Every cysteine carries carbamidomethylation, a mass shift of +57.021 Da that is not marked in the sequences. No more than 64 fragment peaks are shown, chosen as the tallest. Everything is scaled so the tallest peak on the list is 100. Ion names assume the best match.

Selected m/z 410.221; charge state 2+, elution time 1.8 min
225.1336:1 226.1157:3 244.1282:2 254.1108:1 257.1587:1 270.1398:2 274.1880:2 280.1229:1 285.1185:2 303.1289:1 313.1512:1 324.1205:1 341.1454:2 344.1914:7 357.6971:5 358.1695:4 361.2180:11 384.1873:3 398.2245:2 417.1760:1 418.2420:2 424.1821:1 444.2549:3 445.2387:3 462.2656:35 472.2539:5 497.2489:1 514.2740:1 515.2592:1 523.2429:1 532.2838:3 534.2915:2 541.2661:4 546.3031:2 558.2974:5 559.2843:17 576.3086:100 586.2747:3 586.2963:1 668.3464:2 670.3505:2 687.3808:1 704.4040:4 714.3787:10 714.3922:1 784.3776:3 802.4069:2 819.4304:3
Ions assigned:
b2-H2O+	226.12
b2+	244.13
y2-NH3+	257.16
y2+	274.19
internal NTS-H2O	285.12
internal NTS	303.13
b3-NH3+	341.15
y3-NH3+	344.19
b3+	358.17
y3+	361.22
y4-H2O+	444.25
y4-NH3+	445.24
y4+	462.27
y5-H2O+	558.30
y5-NH3+	559.28
y5+	576.31
y6-NH3+	687.38
y6+	704.40
precursor+	819.43
Peptide: DKNTSVR
Reliability: high, 99%
Modified residues: none
Molecular formula: C32H58N12O13
Cleavages seen: 5 of 6
Measured neutral mass: 818.427 Da

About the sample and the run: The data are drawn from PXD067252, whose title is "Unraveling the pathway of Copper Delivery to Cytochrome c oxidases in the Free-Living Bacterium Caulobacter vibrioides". organism=Caulobacter vibrioides NA1000. The sample: strain: NA1000; material: whole cells. The protein sample was treated with trypsin for digestion. Which instrument? timsTOF Pro.